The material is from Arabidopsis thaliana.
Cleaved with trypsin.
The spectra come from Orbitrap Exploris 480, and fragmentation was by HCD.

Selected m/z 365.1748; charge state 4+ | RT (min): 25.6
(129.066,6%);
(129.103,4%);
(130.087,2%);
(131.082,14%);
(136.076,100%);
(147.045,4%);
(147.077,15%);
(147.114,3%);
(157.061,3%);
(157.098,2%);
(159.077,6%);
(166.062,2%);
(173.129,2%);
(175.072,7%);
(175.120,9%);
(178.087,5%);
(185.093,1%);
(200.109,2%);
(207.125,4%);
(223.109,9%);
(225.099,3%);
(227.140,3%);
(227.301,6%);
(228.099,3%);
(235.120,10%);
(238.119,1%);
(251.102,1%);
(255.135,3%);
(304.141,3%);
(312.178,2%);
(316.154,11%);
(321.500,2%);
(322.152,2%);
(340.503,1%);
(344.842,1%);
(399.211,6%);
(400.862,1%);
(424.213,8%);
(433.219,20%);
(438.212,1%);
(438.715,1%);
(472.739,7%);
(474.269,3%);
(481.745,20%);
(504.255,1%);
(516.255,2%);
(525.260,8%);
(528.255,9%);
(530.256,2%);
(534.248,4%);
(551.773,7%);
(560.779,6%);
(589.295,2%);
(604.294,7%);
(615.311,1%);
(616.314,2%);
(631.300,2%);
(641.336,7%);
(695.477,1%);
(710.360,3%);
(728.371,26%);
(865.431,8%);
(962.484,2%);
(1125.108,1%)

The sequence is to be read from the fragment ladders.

Precursor neutral mass is 1456.670 Da (m/z 365.1748, charge state 4+).

y-ion series, C-terminus onward, starting at 19.018 (water plus a proton):
y1 175.120: +156.102 = R
y2 312.178: +137.058 = H
y3 399.211: +87.033 = S
y4 528.255: +129.044 = E
y5 641.336: +113.081 = L/I
y6 728.371: +87.035 = S
y7 865.431: +137.060 = H
y8 962.484: +97.053 = P
Step from the final y ion to the whole peptide (MH+): 495.19 = residues not identified by this step

The steps fix (495.19 Da)PHSLESHR, where a mass stands for residues that they leave open. I and L are not distinguished.

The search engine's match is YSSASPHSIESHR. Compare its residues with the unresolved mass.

Gap 495.19 -> YSSAS (495.197)
Total: 1456.670 Da calculated, 1456.670 Da from the precursor.

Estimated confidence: firm, 99%
Marked peaks:
  131.082 internal SA-CO
  136.076 imm Y
  147.077 internal SS-CO
  157.061 internal SS-H2O
  157.098 internal SP-CO
  159.077 internal SA
  175.072 internal SS
  175.120 y1
  185.093 internal SP
  200.109 y3 2+
  207.125 internal PH-CO
  223.109 a2
  225.099 internal HS
  235.120 internal PH
  251.102 b2
  304.141 internal SPH-H2O
  312.178 y2
  321.500 y8 3+
  322.152 internal SPH
  399.211 y3
  424.213 y7-H2O 2+
  433.219 y7 2+
  472.739 y8-H2O 2+
  481.745 y8 2+
  516.255 y9-H2O 2+
  525.260 y9 2+
  528.255 y4
  551.773 y10-H2O 2+
  560.779 y10 2+
  604.294 y11 2+
  641.336 y5
  710.360 y6-H2O
  728.371 y6
  865.431 y7
  962.484 y8